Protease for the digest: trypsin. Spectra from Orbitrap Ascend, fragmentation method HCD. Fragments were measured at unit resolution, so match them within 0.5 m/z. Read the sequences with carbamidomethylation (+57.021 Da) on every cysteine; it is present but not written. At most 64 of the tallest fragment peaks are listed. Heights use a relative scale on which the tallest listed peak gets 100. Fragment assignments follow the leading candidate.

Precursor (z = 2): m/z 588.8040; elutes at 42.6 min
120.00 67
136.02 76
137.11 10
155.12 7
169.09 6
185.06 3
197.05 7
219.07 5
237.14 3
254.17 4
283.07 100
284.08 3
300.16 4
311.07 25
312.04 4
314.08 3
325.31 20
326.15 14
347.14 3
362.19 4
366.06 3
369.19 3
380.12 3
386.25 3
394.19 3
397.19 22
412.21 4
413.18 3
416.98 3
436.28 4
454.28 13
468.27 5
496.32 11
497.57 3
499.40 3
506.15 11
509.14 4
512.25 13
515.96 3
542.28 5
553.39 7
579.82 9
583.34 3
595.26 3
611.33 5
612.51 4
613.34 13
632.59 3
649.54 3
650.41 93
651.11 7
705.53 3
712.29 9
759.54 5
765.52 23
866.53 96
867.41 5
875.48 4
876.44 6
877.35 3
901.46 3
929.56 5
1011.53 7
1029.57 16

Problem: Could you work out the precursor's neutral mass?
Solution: It comes to 1175.593 Da, via (m/z − 1.00728) × 2.

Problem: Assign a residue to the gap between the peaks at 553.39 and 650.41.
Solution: The distance between the peaks is 97.02, which fits the residue mass of proline (P), 97.05.

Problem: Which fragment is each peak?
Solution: 136.02 is Y immonium | 155.12 is y1 | 237.14 is y2-17 | 254.17 is y2 | 283.07 is a2 | 311.07 is b2 | 325.31 is y3 | 394.19 is b3-18 | 412.21 is b3 | 436.28 is y4-18 | 454.28 is y4 | 553.39 is y5 | 579.82 is parent-18^2 | 650.41 is y6 | 765.52 is y7 | 866.53 is y8 | 867.41 is y8+i | 1011.53 is y9-18 | 1029.57 is y9

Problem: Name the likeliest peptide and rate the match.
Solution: FYTDPVEAVK(+8.01)
Match probability: 99%

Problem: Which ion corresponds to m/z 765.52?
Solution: The peak at m/z 765.52 is the ion y7, which here means the last 7 residues (DPVEAVK), charge 1+.

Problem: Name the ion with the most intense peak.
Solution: The ion a2 accounts for m/z 283.07: the first 2 residues (FY), charge 1+, minus CO.